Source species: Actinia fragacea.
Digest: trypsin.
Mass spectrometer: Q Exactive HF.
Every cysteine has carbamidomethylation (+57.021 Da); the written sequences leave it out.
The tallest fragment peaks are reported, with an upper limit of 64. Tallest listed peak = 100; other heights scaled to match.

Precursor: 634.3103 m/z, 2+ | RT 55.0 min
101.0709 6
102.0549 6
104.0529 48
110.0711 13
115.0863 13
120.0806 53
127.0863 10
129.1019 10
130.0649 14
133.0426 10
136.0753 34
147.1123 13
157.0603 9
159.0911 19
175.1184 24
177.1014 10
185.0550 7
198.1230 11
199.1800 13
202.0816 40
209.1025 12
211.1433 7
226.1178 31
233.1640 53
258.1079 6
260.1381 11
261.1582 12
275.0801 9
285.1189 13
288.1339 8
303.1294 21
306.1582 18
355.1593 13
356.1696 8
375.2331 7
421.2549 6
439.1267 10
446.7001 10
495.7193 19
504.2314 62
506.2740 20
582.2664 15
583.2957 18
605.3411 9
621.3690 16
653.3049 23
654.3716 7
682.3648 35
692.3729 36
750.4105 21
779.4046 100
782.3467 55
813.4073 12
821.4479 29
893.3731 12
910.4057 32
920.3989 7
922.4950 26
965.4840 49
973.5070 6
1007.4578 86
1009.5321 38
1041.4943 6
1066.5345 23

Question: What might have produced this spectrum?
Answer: {"FIPQEAFEMR": "99%"}

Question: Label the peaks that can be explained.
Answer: Imm-Q (101.0709); Imm-E (102.0549); Imm-M (104.0529); Imm-F (120.0806); y1 (175.1184); a2 (233.1640); b2 (261.1582); y2 (306.1582); internal PQE (355.1593); y7-H2O^2 (446.7001); y8-NH3^2 (495.7193); y8^2 (504.2314); y4 (582.2664); y5 (653.3049); y6 (782.3467); y7-NH3 (893.3731); y7 (910.4057); y8 (1007.4578)
Probably mixed in: HAFINVMCNY/2 at m/z 634.78, with b2 (209.1025); b3 (356.1696); b5 (583.2957); b6 (682.3648); b7 (813.4073)